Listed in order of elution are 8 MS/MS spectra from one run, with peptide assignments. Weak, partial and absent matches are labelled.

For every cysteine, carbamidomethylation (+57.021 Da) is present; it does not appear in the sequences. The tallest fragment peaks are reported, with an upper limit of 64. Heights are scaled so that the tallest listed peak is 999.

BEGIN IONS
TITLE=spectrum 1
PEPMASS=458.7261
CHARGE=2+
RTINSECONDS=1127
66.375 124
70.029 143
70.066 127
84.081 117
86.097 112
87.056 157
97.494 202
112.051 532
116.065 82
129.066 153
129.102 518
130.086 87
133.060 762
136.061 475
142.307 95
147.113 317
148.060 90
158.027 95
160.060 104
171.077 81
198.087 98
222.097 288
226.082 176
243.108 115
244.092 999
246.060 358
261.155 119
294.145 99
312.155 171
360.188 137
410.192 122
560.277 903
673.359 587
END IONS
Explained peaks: no assignments
Best candidate: no confident match

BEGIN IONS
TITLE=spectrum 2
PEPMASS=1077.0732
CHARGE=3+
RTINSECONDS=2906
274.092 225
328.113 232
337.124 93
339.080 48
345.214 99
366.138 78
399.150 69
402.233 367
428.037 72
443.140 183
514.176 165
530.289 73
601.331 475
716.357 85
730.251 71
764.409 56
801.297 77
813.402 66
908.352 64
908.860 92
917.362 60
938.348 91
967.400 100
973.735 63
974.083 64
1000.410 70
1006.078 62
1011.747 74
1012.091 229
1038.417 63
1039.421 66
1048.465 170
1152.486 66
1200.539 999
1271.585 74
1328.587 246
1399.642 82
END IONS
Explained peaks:
345.214  y3
402.233  y4
530.289  y5
601.331  y6
716.357  y7
1200.539  y11
1271.585  y12
1328.587  y13
1399.642  y14
328.113  b3
443.140  b4
514.176  b5
730.251  b7
801.297  b8
938.348  b9
399.150  internal PDDA
Best candidate: DPDDASEAHGSS[Phospho]S[Phospho]REEAGAPEEEDAQGPTK, doubtful; DPDDASEAHGS[Phospho]S[Phospho]SREEAGAPEEEDAQGPTK, doubtful; DPDDASEAHGS[Phospho]SS[Phospho]REEAGAPEEEDAQGPTK, doubtful

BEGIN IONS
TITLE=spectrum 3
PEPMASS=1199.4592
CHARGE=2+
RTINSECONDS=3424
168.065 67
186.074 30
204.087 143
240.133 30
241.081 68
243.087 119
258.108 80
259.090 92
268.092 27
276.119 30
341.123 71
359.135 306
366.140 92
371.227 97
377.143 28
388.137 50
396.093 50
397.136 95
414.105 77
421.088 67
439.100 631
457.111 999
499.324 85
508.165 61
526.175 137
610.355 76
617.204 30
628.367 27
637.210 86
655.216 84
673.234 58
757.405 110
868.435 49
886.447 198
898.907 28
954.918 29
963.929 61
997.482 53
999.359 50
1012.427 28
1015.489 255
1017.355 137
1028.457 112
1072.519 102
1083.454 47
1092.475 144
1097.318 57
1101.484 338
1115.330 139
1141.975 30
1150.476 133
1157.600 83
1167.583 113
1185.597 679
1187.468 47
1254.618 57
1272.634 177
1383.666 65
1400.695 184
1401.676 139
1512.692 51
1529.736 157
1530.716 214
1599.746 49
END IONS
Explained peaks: no assignments
Best candidate: not identified

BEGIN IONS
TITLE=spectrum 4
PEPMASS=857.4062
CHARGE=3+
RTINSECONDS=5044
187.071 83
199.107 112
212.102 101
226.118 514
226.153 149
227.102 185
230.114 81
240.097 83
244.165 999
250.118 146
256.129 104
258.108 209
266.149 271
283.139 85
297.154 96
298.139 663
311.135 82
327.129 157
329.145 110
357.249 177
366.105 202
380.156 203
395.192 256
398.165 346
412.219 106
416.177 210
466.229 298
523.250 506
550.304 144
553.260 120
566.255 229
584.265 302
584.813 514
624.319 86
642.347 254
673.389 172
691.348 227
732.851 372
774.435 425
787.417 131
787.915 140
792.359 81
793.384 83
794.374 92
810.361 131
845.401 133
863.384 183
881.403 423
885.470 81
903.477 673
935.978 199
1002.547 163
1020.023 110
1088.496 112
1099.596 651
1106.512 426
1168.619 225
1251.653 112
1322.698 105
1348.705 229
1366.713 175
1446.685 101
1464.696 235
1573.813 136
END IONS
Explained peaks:
244.165  y2
357.249  y3
673.389  y6
774.435  y7
903.477  y8
1002.547  y9
1099.596  y10
550.304  y10^2
1464.696  y13
732.851  y13^2
845.401  y15^2
187.071  b2
258.108  b3
329.145  b4
416.177  b5
584.265  b7
810.361  b9
881.403  b10
1106.512  b12
226.153  y2-18
885.470  y8-18
1168.619  y11-98
584.813  y11-98^2
1366.713  y13-98
1446.685  y13-18
240.097  b3-18
311.135  b4-18
398.165  b5-18
566.255  b7-18
863.384  b10-18
1088.496  b12-18
230.114  a3
199.107  internal PT
226.118  internal PQ
227.102  internal PE
256.129  internal ASP
266.149  internal PAP
297.154  internal APQ
298.139  internal APE
366.105  internal PTS[Phospho]
395.192  internal PAPE
466.229  internal PAPEA
523.250  internal PEAPQ
Best candidate: EGAASPAPEAPQPTS[Phospho]PVETSTQLPK, confident
Elemental formula: C107H173N28O43P
Monoisotopic mass: 2569.1949 Da

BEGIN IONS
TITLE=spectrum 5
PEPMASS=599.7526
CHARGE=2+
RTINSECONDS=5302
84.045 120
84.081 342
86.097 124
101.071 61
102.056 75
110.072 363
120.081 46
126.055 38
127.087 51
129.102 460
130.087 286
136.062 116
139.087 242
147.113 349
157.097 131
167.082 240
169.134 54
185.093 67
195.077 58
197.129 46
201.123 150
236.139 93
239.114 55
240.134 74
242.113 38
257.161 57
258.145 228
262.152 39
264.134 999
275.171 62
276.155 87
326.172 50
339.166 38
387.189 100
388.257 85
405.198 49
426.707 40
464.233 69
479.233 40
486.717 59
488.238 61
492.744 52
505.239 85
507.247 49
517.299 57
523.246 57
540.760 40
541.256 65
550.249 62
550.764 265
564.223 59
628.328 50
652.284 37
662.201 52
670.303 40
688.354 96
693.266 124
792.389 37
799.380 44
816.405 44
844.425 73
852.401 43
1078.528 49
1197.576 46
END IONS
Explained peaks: no assignments
Best candidate: no confident match

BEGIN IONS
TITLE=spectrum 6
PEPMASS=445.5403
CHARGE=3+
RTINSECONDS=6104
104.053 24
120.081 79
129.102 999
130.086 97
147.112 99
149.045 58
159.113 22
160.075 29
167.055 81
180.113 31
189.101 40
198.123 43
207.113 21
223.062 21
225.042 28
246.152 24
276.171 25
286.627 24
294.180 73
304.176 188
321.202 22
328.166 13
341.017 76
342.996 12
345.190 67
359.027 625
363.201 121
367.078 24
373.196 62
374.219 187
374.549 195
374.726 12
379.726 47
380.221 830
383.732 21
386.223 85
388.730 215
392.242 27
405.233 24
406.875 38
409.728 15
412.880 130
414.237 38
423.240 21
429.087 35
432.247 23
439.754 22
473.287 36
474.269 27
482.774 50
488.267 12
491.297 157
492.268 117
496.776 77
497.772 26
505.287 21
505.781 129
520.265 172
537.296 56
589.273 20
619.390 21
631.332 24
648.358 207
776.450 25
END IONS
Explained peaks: no assignments
Best candidate: no peptide assigned

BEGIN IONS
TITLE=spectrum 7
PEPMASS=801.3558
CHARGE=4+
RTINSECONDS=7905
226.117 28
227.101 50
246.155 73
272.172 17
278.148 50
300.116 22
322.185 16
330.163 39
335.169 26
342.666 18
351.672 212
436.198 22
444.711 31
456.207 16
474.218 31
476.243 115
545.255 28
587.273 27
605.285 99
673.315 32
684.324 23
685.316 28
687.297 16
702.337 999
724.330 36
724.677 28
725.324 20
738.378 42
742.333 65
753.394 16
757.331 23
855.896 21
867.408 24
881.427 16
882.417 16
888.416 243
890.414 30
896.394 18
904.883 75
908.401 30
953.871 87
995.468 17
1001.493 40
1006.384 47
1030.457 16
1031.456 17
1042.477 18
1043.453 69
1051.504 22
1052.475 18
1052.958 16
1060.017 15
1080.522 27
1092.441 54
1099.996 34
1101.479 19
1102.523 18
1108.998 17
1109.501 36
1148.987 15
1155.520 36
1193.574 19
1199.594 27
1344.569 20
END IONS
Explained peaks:
246.155  y2
476.243  y4
605.285  y5
702.337  y6
351.672  y6^2
888.416  y7
444.711  y7^2
1001.493  y8
1199.594  y10
474.218  b4
545.255  b5
673.315  b6
953.871  b17^2
587.273  y5-18
684.324  y6-18
685.316  y6-17
342.666  y6-18^2
436.198  y7-17^2
456.207  b4-18
742.333  b7-98
1006.384  b9-98
904.883  b17-98^2
1092.441  b20-18^2
1108.998  b21-98^2
1148.987  b21-18^2
227.101  internal PE
1109.501  b21-98^2 iso1
Best candidate: SEKEAQS[Phospho]PS[Phospho]PPHPVSMGPPTLWPETEAR, leaning; SEKEAQS[Phospho]PSPPHPVS[Phospho]MGPPTLWPETEAR, doubtful

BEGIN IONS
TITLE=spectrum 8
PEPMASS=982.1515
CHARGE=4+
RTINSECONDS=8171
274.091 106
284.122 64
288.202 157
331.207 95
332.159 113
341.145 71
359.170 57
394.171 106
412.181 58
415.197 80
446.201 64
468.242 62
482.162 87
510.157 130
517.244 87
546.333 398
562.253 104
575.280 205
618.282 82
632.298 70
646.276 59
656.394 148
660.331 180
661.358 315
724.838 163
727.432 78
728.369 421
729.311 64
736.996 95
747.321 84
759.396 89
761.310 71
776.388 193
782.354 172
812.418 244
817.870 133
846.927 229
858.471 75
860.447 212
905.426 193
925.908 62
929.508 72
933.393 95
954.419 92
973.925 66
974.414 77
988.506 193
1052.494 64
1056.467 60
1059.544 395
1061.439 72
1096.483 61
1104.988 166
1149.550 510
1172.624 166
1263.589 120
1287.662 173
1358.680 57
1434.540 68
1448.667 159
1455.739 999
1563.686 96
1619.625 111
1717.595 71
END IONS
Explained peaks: no assignments
Best candidate: unassigned

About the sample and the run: Species in the dataset: Macaca mulatta and Rattus norvegicus. The sample: material: dorsolateral prefrontal cortex; time: 15.5 years of age; age group: young; extract: heat-stable fraction, TiO2 phosphopeptide enrichment. The digesting enzyme was trypsin. Spectrometer: Q Exactive.